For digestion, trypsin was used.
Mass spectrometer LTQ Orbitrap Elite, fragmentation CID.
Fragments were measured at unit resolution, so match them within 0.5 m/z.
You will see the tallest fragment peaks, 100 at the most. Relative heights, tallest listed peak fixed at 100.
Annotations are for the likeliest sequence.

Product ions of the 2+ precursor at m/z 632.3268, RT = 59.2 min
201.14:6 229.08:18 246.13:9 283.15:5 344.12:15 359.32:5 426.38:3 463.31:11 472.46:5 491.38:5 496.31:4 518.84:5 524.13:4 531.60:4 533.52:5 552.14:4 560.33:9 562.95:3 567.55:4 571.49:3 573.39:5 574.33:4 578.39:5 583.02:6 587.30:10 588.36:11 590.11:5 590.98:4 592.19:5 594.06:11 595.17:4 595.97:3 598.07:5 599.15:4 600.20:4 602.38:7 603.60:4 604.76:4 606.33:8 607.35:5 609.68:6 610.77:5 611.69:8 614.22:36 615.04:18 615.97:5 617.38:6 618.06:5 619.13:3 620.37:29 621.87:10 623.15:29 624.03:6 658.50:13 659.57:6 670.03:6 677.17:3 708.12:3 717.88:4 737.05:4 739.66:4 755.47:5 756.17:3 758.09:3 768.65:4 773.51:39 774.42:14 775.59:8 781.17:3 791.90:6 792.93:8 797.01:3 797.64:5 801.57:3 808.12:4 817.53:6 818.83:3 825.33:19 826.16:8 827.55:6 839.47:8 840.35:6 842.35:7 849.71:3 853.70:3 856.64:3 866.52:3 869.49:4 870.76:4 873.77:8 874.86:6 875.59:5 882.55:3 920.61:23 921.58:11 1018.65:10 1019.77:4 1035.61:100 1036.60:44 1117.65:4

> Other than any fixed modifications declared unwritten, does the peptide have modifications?
No modification to report.

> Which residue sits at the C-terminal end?
The residue is lysine (K).

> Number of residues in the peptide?
The peptide has 11 residues.

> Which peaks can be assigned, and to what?
y2 (246.13), y3 (359.32), y4 (472.46), y5 (587.30), y6 (658.50), y7 (773.51), y8 (920.61), y9 (1035.61), b2 (229.08), b3 (344.12), b4 (491.38), b5 (606.33), b10 (1117.65), y7-H2O (755.47), b5-H2O (588.36), a2 (201.14), a4 (463.31), b9 or y9-NH3 (1018.65), prec-H2O²⁺ (623.15), y6+i (659.57), y8+i (921.58), y9+i (1036.60)

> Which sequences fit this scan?
VEDFDADLIVK
Posterior probability: 99%

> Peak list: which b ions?
b2, b3, b4, b5 and b10.

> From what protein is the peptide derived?
DNA polymerase III PolC-type (polC, A0A9P3WRU0), residues 1293 to 1303; the same sequence is also encoded elsewhere (other genes: 2).